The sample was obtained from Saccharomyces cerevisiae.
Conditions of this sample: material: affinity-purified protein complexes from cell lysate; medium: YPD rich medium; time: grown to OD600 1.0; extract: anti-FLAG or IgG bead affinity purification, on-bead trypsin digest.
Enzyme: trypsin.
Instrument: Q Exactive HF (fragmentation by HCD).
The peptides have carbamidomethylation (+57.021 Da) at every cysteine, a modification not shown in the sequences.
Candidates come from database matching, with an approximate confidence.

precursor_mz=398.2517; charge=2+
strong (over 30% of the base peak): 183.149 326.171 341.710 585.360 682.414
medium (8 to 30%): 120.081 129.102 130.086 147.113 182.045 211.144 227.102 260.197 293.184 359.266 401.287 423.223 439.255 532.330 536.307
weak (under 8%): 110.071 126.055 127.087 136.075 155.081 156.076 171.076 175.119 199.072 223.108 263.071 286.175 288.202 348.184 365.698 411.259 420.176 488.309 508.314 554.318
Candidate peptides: {"LPPEVLK": "near certain, 99%"}
PTMs: none | Molecular formula: C38H66N8O10 | Calculated monoisotopic mass: 794.4902 Da | Mass error: -1.7 ppm | Backbone bonds with an ion: 6 of 6 | Cleavage: one end was not made by the enzyme | Order taken from the database: none
Peak annotations: 585.36 is y5; 341.71 is y6 2+; 682.41 is y6; 183.15 is a2; 326.17 is PEV internal; 129.10 is y1-H2O; 227.10 is PE internal; 211.14 is b2; 147.11 is y1; 536.31 is b5; 359.27 is y3; 439.26 is PEVL internal; 423.22 is PPEV internal; 260.20 is y2; 130.09 is y1-NH3; 293.18 is y5 2+; 508.31 is a5; 488.31 is y4